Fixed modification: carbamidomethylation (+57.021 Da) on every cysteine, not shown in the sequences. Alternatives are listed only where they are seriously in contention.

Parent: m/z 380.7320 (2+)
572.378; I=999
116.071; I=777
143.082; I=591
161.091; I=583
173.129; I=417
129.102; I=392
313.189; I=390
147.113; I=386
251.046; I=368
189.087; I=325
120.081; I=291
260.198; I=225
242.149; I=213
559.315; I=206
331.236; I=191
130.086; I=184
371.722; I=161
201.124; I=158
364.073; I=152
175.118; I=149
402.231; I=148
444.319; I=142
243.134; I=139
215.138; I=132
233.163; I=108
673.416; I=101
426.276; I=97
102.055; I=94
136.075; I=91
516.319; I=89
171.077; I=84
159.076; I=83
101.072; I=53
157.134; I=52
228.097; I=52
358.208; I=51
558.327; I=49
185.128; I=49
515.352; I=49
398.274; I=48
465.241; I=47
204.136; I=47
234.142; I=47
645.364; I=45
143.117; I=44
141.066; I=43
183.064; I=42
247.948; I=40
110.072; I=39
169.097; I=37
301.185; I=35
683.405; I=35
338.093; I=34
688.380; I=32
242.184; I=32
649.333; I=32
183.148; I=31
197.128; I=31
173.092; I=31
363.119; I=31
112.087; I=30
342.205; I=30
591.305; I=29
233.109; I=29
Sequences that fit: {"STGALALK": 0.99}
Mods: none | Monoisotopic mass: 759.4491 Da | Share of listed intensity explained: 45% | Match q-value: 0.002 | Peptide ends: one end was not made by the enzyme | Order not shown by the fragments: S1-T2
Peak identities:
| m/z | ion |
|---|---|
| 129.102 | y1-18 |
| 130.086 | y1-17 |
| 147.113 | y1 |
| 161.091 | a2 |
| 171.077 | b2-18 |
| 189.087 | b2 |
| 228.097 | b3-18 |
| 242.149 | internal GAL |
| 260.198 | y2 |
| 313.189 | internal GALA |
| 331.236 | y3 |
| 371.722 | p-18^2 |
| 444.319 | y4 |
| 515.352 | y5 |
| 572.378 | y6 |

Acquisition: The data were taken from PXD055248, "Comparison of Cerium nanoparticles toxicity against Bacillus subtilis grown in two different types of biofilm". Sample source (organism): Bacillus subtilis. Recorded for this sample: strain: NCIB3610. Protease for the digest: trypsin. Spectra were acquired on Q Exactive.